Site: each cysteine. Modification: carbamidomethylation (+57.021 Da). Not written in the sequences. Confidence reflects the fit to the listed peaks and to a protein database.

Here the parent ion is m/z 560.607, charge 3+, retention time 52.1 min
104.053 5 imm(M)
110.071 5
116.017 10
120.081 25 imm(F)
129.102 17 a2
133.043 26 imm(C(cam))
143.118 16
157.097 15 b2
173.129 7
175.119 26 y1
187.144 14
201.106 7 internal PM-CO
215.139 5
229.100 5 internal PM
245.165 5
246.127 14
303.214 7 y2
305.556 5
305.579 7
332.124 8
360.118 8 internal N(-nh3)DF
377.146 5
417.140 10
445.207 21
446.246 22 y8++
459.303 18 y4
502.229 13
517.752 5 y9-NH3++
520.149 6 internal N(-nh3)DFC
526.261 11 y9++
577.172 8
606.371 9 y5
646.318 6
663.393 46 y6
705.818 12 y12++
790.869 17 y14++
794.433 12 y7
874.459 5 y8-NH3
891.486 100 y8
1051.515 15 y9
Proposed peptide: VGIN(-nh3)DFCPMGFGVKR
Confidence: likely
Neutral mass: 1678.799 Da

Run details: The specimen is from Mus musculus. Sample conditions: treatment: pulsed SILAC heavy lysine diet. Digestion was done with trypsin. The fragments were produced by HCD.